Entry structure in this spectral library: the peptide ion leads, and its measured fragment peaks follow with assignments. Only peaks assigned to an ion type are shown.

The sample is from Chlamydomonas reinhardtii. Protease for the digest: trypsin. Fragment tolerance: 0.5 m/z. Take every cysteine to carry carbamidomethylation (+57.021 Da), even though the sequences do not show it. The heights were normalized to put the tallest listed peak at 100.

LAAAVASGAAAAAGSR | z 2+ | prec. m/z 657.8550
#1 ion 319.2: 32 y3
#2 ion 327.3: 14 b4
#3 ion 390.3: 48 y4
#4 ion 391.3: 11 y4 isotope
#5 ion 398.3: 23 a5
#6 ion 426.3: 32 b5
#7 ion 427.3: 10 b5 isotope
#8 ion 461.3: 45 y5
#9 ion 462.3: 12 y5 isotope
#10 ion 497.4: 30 b6
#11 ion 530.3: 9 y13^2
#12 ion 532.4: 61 y6
#13 ion 533.4: 14 y6 isotope
#14 ion 584.4: 27 b7
#15 ion 603.4: 40 y7
#16 ion 604.3: 17 y7 isotope
#17 ion 649.1: 100 p-18^2
#18 ion 674.4: 24 y8
#19 ion 675.4: 11 y8 isotope
#20 ion 694.5: 10 b9-18
#21 ion 712.5: 28 b9
#22 ion 731.3: 85 y9
#23 ion 732.4: 31 y9 isotope
#24 ion 783.5: 36 b10
#25 ion 784.5: 19 b10 isotope
#26 ion 818.5: 53 y10
#27 ion 819.4: 34 y10 isotope
#28 ion 836.5: 10 b11-18
#29 ion 854.6: 31 b11
#30 ion 855.5: 18 b11 isotope
#31 ion 889.5: 88 y11
#32 ion 890.5: 45 y11 isotope
#33 ion 925.6: 34 b12
#34 ion 926.6: 22 b12 isotope
#35 ion 988.6: 22 y12
#36 ion 989.6: 16 y12 isotope
#37 ion 996.6: 24 b13
#38 ion 997.6: 17 b13 isotope
#39 ion 1053.6: 10 b14
Confidence: near certain

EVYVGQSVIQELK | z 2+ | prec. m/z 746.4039
#1 ion 374.2: 15 b3-18
#2 ion 392.2: 15 b3
#3 ion 473.2: 16 b4-18
#4 ion 491.3: 12 b4
#5 ion 517.4: 23 y4
#6 ion 551.0: 9 y10^2
#7 ion 630.4: 27 y5
#8 ion 631.5: 8 y5 isotope
#9 ion 632.6: 70 y11^2
#10 ion 659.4: 7 b6-17
#11 ion 729.5: 17 y6
#12 ion 816.5: 42 y7
#13 ion 817.5: 13 y7 isotope
#14 ion 844.5: 7 b8-18
#15 ion 944.6: 15 y8
#16 ion 945.7: 7 y8 isotope
#17 ion 957.5: 9 b9-18
#18 ion 975.6: 17 b9
#19 ion 984.6: 9 y9-17
#20 ion 1001.6: 100 y9
#21 ion 1002.6: 45 y9 isotope
#22 ion 1100.7: 29 y10
#23 ion 1101.7: 12 y10 isotope
#24 ion 1263.8: 9 y11
Confidence: near certain

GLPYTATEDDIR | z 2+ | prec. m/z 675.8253
#1 ion 288.3: 3 y2
#2 ion 518.3: 2 y4
#3 ion 532.4: 2 b5
#4 ion 581.9: 9 y10-18^2
#5 ion 591.0: 100 y10^2
#6 ion 603.4: 3 b6
#7 ion 666.9: 6 p-18^2
#8 ion 748.4: 6 y6
#9 ion 802.5: 3 y7-17
#10 ion 819.4: 4 y7
#11 ion 820.5: 2 y7 isotope
#12 ion 1063.6: 3 b10
#13 ion 1180.6: 2 y10
Confidence: near certain